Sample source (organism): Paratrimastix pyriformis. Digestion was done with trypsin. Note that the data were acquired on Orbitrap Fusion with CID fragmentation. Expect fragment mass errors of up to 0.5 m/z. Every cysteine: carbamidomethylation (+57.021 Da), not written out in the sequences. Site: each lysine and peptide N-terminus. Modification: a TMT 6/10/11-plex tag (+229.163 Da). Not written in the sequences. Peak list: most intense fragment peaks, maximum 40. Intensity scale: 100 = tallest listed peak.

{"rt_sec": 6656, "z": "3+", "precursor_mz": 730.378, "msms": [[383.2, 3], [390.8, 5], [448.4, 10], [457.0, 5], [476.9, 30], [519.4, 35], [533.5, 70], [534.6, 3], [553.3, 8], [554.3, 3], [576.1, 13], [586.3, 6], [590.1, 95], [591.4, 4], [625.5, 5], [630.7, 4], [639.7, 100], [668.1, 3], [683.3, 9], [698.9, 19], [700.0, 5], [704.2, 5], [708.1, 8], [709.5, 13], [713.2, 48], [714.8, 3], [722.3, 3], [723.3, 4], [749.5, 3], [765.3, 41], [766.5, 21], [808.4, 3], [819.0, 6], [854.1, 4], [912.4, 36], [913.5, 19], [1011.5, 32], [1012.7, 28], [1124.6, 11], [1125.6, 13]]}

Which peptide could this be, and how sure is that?
DLQHGDGLIVFPDGASYR
Confidence: 99%
Could also be: none close

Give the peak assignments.
553.3 = y5+, 765.3 = y7+, 383.2 = y7++, 912.4 = y8+, 1011.5 = y9+, 1124.6 = y10+, 586.3 = b3+, 723.3 = b4+, 390.8 = b5++, 448.4 = b6++, 476.9 = b7++, 533.5 = b8++, 590.1 = b9++, 639.7 = b10++, 713.2 = b11++, 819.0 = b13++, 554.3 = y5+ iso1, 766.5 = y7+ iso1, 913.5 = y8+ iso1

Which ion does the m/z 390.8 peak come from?
Ion: b5++. m/z: 390.8. Corresponds to the first 5 residues (DLQHG), charge 2+.

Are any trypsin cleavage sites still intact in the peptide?
Missed cleavages: none.

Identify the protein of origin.
MORN repeat protein (PAPYR_3777, A0ABQ8ULJ1), residues 233 to 250.